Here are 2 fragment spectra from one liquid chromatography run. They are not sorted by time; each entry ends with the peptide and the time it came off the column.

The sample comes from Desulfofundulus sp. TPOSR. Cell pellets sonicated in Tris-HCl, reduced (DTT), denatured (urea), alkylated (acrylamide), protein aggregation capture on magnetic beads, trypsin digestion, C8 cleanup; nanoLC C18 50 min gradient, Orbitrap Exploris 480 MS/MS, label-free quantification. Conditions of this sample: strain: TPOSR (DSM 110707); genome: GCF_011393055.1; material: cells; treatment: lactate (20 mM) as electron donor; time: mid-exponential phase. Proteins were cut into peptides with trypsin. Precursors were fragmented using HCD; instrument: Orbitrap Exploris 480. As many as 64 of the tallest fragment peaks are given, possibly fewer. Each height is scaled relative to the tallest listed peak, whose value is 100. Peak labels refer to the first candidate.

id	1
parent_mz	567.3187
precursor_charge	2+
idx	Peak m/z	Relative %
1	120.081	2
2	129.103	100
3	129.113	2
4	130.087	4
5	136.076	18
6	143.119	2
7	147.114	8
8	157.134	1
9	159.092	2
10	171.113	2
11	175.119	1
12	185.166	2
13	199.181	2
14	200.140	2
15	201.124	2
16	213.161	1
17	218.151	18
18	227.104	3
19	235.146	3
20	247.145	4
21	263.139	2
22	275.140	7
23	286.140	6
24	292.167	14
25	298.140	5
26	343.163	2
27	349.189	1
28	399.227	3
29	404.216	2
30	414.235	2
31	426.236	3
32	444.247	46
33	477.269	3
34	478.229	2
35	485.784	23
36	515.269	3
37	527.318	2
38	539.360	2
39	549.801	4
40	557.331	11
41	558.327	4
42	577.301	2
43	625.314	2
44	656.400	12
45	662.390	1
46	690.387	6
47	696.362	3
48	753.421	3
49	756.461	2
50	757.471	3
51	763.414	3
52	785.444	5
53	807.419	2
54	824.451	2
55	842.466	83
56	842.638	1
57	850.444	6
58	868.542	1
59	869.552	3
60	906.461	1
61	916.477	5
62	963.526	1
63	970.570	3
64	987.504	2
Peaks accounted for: y1 +K at 147.11, y2 +A at 218.15, y4 +PE at 444.25, y5 +L at 557.33, y6 +V at 656.40, y7 +E at 785.44, y8 +G at 842.47, y9 +K at 970.57, y9++ at 485.78, b2 +YK at 292.17, b3 +G at 349.19, b4 +E at 478.23, b5 +V at 577.30, b6 +L at 690.39, b8 +PE at 916.48, y1-H2O at 129.10, y1-NH3 at 130.09, y2-H2O at 200.14, y2-NH3 at 201.12, y4-H2O at 426.24, y8-H2O at 824.45, y9-NH3++ at 477.27, b2-NH3 at 275.14, a6 at 662.39, int(VL-CO) at 185.17, int(VL) at 213.16, int(PE) at 227.10, int(GEV) at 286.14, int(PEA) at 298.14, int(GEVL) at 399.23, int(KGEV) at 414.24, imm Y at 136.08
Best match: YKGEVLPEAK (prob. 99%)
RT: 27.9 min

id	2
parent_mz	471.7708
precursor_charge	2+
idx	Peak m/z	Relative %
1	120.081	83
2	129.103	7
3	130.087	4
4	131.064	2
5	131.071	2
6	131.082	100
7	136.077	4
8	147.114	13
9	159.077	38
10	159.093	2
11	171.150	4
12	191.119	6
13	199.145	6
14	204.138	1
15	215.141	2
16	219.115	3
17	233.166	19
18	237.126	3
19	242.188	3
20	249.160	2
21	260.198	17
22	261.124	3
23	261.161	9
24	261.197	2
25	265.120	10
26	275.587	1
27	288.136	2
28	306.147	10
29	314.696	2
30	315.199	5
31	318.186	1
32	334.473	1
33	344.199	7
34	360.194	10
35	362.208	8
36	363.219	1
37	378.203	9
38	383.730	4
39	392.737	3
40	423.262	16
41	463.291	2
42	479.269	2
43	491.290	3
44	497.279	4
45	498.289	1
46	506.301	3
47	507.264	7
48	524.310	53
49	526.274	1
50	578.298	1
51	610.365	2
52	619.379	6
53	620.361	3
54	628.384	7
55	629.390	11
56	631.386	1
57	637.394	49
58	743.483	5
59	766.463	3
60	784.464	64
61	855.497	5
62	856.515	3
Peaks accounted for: y1 +K at 147.11, y2 +L at 260.20, y3 +Y at 423.26, y4 +T at 524.31, y5 +L at 637.39, y6 +F at 784.46, y6++ at 392.74, y7 +A at 855.50, b2 +SA at 159.08, b3 +F at 306.15, y1-H2O at 129.10, y1-NH3 at 130.09, y2-H2O at 242.19, y4-H2O at 506.30, y5-H2O at 619.38, y6-H2O++ at 383.73, b3-H2O at 288.14, a2 at 131.08, int(AF-CO) at 191.12, int(LT) at 215.14, int(AF) at 219.12, int(FL-CO) at 233.17, int(TY-CO) at 237.13, int(FL) at 261.16, int(TY) at 265.12, int(FLT-H2O) at 344.20, int(LTY-H2O) at 360.19, int(FLT) at 362.21, int(LTY) at 378.20, int(LTYL) at 491.29, imm F at 120.08, imm Y at 136.08
Best match: SAFLTYLK (prob. 99%)
RT: 31.4 min